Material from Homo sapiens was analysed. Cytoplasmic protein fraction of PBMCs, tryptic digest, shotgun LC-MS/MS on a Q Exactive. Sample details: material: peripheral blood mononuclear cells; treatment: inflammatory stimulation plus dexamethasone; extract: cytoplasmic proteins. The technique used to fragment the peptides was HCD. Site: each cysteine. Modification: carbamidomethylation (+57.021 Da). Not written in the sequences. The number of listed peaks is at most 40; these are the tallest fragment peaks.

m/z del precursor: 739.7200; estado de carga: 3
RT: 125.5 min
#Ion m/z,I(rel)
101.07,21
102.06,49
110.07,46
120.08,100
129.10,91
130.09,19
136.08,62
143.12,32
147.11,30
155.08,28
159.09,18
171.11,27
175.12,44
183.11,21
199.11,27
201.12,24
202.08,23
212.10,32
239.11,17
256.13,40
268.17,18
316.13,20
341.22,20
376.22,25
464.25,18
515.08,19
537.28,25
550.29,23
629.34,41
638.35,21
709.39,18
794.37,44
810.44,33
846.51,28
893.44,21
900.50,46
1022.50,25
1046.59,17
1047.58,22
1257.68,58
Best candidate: TPGIFDTEVPNAETSKEIIR 90%
Modifications: none | Formula: C97H157N25O34 | Calculated mass: 2216.1325 Da | Protein match: GTPase IMAP family member 4 (GIMAP4, Q9NUV9) | Taxon: Homo sapiens
Annotation:
102.06  immonium E
120.08  immonium F
171.11  a_2
175.12  y_1
199.11  b_2
256.13  b_3
268.17  internal-PGI
629.34  y_11^2+
846.51  y_7
1046.59  y_9
1257.68  y_11